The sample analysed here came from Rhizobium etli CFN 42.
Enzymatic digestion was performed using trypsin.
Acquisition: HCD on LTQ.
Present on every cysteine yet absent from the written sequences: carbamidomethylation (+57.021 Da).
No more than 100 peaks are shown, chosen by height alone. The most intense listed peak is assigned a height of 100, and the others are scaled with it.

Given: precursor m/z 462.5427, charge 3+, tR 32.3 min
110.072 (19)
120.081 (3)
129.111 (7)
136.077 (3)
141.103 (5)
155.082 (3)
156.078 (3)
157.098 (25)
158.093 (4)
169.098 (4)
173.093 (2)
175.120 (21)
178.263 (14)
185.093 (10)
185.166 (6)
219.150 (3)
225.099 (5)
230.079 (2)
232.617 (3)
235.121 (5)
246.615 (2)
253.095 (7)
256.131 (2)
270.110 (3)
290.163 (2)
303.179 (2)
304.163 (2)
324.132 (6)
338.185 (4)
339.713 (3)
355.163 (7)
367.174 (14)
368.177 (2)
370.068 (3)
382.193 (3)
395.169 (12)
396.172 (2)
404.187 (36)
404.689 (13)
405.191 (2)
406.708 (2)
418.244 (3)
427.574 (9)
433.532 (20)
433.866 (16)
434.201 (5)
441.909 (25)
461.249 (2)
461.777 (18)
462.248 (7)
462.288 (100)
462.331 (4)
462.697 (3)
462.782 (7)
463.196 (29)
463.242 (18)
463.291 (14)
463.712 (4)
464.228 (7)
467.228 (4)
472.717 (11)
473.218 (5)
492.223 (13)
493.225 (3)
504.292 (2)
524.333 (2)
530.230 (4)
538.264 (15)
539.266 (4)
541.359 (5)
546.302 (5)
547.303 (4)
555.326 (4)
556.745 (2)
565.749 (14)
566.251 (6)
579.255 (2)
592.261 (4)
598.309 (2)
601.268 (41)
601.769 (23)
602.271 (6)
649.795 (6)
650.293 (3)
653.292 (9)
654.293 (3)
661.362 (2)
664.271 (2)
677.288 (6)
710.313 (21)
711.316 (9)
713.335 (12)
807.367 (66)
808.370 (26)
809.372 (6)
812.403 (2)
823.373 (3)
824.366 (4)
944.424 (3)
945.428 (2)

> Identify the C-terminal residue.
The residue is arginine (R).

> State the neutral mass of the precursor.
A neutral mass of 1384.606 Da follows from (m/z − 1.00728) × 3.

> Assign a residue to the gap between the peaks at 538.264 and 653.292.
The gap equals 115.028 and corresponds to aspartate (D), which has a residue mass of 115.027.

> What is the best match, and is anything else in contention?
SPAADHPGDAYER
Probability correct: 0.99

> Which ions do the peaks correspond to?
immonium H: 110.07
immonium Y: 136.08
internal PA-CO: 141.10
internal PG: 155.08
a2: 157.10
y1-NH3: 158.09
internal PA: 169.10
y1: 175.12
b2: 185.09
internal DH-CO: 225.10
internal HP: 235.12
internal DH: 253.10
b3: 256.13
internal PGD: 270.11
y2: 304.16
internal ADH: 324.13
internal PAAD: 355.16
internal AADH: 395.17
internal AADH 13C: 396.17
y7++: 404.19
y7++ 13C: 404.69
y7++ 13C2: 405.19
y12+++: 433.53
y12+++ 13C: 433.87
y12+++ 13C2: 434.20
y3: 467.23
y8++: 472.72
y8++ 13C: 473.22
internal PAADH: 492.22
internal PAADH 13C: 493.23
y9++: 530.23
y4: 538.26
y4 13C: 539.27
y10-H2O++: 556.75
y10++: 565.75
y10++ 13C: 566.25
b6: 579.26
y11-H2O++: 592.26
y11++: 601.27
y11++ 13C: 601.77
y11++ 13C2: 602.27
y12++: 649.80
y12++ 13C: 650.29
y5: 653.29
y5 13C: 654.29
y6: 710.31
y6 13C: 711.32
y7: 807.37
y7 13C: 808.37
y7 13C2: 809.37
y8: 944.42
y8 13C: 945.43